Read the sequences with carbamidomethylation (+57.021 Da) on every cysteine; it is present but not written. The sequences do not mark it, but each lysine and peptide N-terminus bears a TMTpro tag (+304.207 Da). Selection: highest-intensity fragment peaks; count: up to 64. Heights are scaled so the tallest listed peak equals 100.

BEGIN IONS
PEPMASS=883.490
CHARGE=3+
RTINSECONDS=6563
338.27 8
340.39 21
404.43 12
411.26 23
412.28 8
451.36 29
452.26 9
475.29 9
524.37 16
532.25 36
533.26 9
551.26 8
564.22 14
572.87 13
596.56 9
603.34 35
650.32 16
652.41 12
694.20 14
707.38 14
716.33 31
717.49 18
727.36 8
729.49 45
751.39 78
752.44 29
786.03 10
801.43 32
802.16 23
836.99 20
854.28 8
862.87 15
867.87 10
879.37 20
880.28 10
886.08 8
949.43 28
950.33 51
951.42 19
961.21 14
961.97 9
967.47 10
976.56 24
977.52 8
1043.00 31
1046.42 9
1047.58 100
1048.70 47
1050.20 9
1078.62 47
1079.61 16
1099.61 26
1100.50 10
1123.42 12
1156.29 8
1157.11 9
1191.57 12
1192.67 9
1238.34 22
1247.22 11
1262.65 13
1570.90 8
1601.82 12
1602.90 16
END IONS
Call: VFVTPQAPLEAIQAYLAGHYR - 0.99
Modifications: only the fixed ones
Chemical formula: C118[13C]7H191N29[15N]2O32
Share of listed intensity explained: 67%
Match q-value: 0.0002
Protein match: E3 ubiquitin-protein ligase RNF213 (RNF213, Q63HN8)
Residues whose order the peaks leave open: P5-Q6, P8-E10, Y20-R21
What each peak is:
y2: 338.27
y3: 475.29
y4: 532.25
y4 iso1: 533.26
b2: 551.26
y10++: 596.56
y5: 603.34
b3: 650.32
b10++ or y19-H2O+++: 694.20
y6: 716.33
y6 iso1: 717.49
b11++: 729.49
b4: 751.39
b4 iso1: 752.44
b12++: 786.03
y14++: 801.43
y15++: 836.99
y7: 879.37
y7 iso1: 880.28
y17++: 949.43
y8: 950.33
y8 iso1: 951.42
b15++: 967.47
b6: 976.56
b6 iso1: 977.52
b7: 1047.58
b7 iso1: 1048.70
y9 or b18-H2O++: 1078.62
y20++: 1123.42
b19++: 1156.29
y10: 1191.57
y10 iso1: 1192.67
y11: 1262.65
b12: 1570.90
y14: 1601.82

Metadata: The biological material was derived from Homo sapiens. The study maps ERK-dependent protein and phosphosite changes in KRAS mutant pancreatic cancer cell lines treated with the selective ERK1/2 inhibitor SCH772984 or DMSO for 1 and 24 h. Each cell line forms one TMTpro 16-plex set (quadruplicates per condition and time), fractionated by high-pH reversed phase and analysed for global proteome and Fe-NTA/TiO2-enriched phosphoproteome. Experimental condition: material: cultured cells; health: pancreatic ductal adenocarcinoma (KRAS mutant); extract: total peptides (global proteome); multiplexed conditions: SCH772984 1 uM vs vehicle (DMSO), 1 h and 24 h; fraction: 16. Protease for the digest: trypsin. The spectra come from Orbitrap Fusion Lumos, and fragmentation was by CID. MS2 resolution: low (0.5 m/z tolerance).